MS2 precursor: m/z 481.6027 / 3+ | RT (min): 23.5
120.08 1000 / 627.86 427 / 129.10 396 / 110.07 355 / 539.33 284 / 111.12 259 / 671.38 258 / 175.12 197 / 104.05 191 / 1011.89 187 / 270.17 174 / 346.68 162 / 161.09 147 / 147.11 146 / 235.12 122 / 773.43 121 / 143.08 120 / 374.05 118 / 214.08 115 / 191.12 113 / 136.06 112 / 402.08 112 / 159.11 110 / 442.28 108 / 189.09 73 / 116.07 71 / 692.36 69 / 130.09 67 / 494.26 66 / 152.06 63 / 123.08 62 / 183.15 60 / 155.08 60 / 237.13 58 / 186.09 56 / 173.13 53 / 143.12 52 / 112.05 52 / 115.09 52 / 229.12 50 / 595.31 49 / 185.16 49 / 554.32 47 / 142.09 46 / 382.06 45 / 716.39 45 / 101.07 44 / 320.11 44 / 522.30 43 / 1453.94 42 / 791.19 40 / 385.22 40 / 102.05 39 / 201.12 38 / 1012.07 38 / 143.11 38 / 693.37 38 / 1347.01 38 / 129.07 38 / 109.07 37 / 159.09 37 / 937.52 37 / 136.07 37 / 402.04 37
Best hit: TSFLRPAMPGPLR, probability 0.99
Molecular formula: C65H107N19O16S
Calculated mass: 1441.7864 Da
Explained intensity: 43%
Species: Caulobacter vibrioides
Measured neutral mass: 1441.786 Da
Order not shown by the fragments: L4-A7, G10-L12
Fragment ions: 175.12: y1, 442.28: y4, 539.33: y5, 270.17: y5²⁺, 554.32: y10²⁺, 627.86: y11²⁺, 671.38: y12²⁺, 189.09: b2, 773.43: b7, 522.30: y5-NH3, 161.09: a2, 155.08: PG internal, 104.05: imm. M, 120.08: imm. F

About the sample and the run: Organism of origin: Caulobacter vibrioides NA1000. Recorded for this sample: strain: NA1000; material: cells; genotype: wild type; time: exponential phase; medium: PYE; extract: SCX fraction, IMAC phosphopeptide enrichment. Proteins were proteolysed with trypsin. Recorded with HCD fragmentation (instrument: Q Exactive).